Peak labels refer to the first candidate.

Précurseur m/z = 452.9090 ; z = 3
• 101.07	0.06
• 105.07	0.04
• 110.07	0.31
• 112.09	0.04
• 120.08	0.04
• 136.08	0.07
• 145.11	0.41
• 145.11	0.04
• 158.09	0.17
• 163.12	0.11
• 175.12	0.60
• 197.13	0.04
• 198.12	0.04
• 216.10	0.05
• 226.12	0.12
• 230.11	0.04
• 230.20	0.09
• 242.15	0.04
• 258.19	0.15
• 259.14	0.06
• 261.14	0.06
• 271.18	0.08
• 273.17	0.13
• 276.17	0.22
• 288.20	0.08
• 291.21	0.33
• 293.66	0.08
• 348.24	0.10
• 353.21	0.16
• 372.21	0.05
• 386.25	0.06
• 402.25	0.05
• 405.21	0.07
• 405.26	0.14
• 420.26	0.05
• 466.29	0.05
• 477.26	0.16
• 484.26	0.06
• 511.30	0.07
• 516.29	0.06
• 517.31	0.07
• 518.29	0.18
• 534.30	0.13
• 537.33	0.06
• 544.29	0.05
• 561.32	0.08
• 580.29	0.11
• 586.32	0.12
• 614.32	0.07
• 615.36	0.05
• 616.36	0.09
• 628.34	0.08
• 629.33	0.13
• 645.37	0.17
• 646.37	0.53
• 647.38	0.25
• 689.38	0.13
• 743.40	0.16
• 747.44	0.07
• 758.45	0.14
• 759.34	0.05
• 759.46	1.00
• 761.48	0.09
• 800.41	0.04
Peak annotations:
  101.07 immonium Q
  110.07 immonium H
  112.09 immonium R-NH3
  120.08 immonium F
  145.11 intact tag
  158.09 y1-NH3
  175.12 y1
  259.14 y2-NH3
  273.17 b1
  276.17 y2
  372.21 y6++
  405.21 y3
  477.26 b3
  518.29 y4
  586.32 a4
  614.32 b4
  628.34 y5-H2O
  629.33 y5-NH3
  743.40 y6
Rank 1: (+144.10)-QFGHPQIETR (prob. 99%)
PTMs: an iTRAQ 4-plex tag on the N-terminus
Elemental formula: C57[13C]3H93N18[15N]O17
Calculated monoisotopic mass: 1355.7068 Da
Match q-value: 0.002
From protein: Spectrin beta chain, erythrocytic (Sptb, P15508)
Protein positions: 700-709
Organism: Mus musculus
Neutral mass: 1355.705 Da
Residues whose order the peaks leave open: F2-G3, P5-Q6

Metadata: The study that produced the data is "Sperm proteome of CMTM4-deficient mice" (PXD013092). The sample under study is from Mus musculus. Experimental condition: material: sperm; itraq mix: Cmtm4 knockout and wild type. Proteolysis was carried out with trypsin. Mass spectrometer used: Q Exactive.